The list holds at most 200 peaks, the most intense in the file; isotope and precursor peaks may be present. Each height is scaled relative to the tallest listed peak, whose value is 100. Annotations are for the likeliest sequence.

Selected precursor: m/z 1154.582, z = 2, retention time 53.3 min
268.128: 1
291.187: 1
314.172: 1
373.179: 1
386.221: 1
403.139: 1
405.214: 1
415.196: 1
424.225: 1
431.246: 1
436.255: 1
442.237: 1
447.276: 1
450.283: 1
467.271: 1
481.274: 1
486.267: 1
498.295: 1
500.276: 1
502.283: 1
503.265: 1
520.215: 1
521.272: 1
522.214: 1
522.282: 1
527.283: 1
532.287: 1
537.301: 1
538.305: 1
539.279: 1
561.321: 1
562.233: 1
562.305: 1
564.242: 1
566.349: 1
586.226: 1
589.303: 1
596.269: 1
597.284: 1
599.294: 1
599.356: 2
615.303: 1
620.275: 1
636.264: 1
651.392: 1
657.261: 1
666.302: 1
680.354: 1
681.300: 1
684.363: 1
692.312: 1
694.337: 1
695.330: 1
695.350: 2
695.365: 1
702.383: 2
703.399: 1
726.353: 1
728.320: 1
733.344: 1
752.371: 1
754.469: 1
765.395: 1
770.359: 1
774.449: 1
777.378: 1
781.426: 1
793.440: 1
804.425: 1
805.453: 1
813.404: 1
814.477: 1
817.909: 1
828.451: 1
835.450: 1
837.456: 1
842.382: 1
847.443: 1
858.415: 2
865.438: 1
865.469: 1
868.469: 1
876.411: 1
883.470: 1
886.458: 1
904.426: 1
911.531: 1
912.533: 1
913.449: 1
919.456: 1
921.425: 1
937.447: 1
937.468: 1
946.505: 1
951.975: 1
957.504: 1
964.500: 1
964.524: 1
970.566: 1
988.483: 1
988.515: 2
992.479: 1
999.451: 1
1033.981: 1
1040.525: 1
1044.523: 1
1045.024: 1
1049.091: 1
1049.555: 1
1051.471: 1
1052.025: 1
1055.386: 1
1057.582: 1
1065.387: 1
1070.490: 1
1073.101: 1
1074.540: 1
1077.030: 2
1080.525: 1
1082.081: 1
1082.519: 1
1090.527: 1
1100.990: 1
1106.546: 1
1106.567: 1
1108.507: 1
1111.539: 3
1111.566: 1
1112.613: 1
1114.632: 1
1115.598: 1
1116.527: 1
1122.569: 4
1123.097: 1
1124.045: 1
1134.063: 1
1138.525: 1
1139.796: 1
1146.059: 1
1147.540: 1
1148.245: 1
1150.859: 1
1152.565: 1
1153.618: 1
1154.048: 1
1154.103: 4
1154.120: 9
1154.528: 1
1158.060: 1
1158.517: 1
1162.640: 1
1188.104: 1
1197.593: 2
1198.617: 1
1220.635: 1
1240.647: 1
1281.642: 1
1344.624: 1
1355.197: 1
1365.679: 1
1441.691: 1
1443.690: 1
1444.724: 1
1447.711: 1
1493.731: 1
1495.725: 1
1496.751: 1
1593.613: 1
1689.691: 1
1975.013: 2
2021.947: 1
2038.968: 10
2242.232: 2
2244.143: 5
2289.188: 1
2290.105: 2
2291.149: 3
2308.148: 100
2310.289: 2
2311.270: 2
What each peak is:
parent: 2308.148
y16: 2038.968
parent-CH4SO++: 1122.569
b10: 1111.539
b7: 702.383
y9: 1197.593
y5: 695.350
y6: 858.415
b9: 964.524
y10: 1344.624
y16-NH3: 2021.947
parent-NH3++: 1146.059
b8: 865.438
y11: 1443.690
y8-H2O: 1082.519
y4: 532.287
b7-H2O: 684.363
b8-H2O: 847.443
y3: 431.246
b9-H2O: 946.505
b6-H2O: 537.301
y9++: 599.294
Best hit: VGLPTSFYVM[Oxidation]PELYYTHFK, probable
PTMs: oxidation on M10; Precursor neutral mass: 2307.149 Da; Order not shown by the fragments: V1-L3, P4-F7, P11-L13, H17-K19

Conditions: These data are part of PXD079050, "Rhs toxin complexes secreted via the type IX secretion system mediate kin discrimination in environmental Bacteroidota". The sample was sourced from Chryseobacterium nematophagum. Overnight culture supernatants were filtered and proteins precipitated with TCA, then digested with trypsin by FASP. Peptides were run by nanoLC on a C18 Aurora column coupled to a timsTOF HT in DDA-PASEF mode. Sample details: material: culture supernatant (secreted proteins); time: overnight culture; extract: TCA precipitation. Digestion enzyme: trypsin. Data were collected on timsTOF HT.